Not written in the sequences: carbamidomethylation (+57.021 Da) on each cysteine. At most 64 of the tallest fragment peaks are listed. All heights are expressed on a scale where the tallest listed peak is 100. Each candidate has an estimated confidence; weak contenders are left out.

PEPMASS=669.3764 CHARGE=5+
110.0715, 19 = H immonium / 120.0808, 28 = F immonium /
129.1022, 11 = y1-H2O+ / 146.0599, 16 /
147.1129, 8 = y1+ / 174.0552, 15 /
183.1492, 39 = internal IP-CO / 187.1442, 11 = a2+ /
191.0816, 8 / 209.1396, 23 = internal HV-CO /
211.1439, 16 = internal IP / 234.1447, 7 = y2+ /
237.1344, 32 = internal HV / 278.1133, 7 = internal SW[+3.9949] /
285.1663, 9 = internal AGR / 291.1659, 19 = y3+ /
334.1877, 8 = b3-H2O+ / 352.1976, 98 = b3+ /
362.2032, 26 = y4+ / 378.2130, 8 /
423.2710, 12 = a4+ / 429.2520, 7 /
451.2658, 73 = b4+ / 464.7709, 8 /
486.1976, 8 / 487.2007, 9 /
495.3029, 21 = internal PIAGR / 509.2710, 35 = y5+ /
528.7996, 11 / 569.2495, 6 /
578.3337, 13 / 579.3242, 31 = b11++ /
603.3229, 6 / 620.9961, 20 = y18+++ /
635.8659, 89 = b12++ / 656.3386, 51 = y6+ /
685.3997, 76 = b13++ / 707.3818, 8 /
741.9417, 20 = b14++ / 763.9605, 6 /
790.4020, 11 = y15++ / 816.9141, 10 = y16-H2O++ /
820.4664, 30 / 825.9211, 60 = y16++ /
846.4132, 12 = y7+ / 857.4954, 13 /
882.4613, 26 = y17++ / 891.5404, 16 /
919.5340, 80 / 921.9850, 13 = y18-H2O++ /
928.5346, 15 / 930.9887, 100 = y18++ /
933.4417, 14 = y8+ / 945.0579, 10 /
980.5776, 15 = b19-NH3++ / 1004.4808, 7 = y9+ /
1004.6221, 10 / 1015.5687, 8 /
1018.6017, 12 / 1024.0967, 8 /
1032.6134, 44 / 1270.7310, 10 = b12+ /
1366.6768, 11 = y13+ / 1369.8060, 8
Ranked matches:
  TIHVPAGRPVELVIPIAGRPPPAASW[+3.9949]FFAGSK 90%
Modifications: oxidation to kynurenine on W26 | Formula: C157H244N42O39 | Mass error: +1.7 ppm | Share of listed intensity explained: 74% | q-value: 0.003 | Measured neutral mass: 3341.846 Da

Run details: Taxonomy: Homo sapiens. Sample details: material: right atrium biopsy; clinical group: mitral valve regurgitation; fraction: 7. Peptides were generated by digestion with trypsin. Instrument = Q Exactive; fragmentation = HCD.